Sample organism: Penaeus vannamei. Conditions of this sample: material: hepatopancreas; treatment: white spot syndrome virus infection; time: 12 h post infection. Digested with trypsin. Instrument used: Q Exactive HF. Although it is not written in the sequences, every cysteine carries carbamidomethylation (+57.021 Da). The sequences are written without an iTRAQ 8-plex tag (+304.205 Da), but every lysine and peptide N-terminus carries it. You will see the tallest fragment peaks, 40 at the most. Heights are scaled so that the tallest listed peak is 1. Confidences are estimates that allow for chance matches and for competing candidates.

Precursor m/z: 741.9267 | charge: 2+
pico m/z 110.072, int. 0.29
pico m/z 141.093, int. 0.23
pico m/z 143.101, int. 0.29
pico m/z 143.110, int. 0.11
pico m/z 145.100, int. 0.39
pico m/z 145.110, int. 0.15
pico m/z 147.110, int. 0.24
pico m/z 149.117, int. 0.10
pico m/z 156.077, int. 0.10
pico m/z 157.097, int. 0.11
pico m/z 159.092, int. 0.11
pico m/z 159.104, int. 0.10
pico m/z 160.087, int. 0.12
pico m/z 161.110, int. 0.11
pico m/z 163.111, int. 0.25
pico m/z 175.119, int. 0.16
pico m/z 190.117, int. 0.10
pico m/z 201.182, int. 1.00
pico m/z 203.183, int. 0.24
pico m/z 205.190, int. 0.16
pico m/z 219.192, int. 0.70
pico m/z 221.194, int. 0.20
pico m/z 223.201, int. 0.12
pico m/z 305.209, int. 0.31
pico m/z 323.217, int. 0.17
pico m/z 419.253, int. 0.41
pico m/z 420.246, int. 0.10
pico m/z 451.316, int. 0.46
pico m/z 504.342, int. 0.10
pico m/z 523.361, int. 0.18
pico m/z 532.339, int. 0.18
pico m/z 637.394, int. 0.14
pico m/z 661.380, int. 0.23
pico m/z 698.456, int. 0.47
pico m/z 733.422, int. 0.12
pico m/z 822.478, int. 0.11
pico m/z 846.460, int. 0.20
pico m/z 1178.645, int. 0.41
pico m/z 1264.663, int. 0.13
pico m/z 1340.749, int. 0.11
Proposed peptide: NLEGQWK
Posterior probability: 0.99
Modified residues: only the fixed ones; Formula: C53[13C]14H107N17[15N]2O18; Calculated mass: 1481.8452 Da; Precursor mass error: -4.3 ppm; Explained intensity: 22%; Cleavages seen: 5 of 6; Protein: Dystonin (C7M84_001424, A0A423TTR8); Residues: 980-986; Precursor neutral mass: 1481.839 Da
Peak annotations: Imm-W = 159.092 | b1 = 419.253 | y1 = 451.316 | a2 = 504.342 | b2 = 532.339 | y2 = 637.394 | b3 = 661.380 | prec-NH3++ = 733.422 | y4 = 822.478 | b5 = 846.460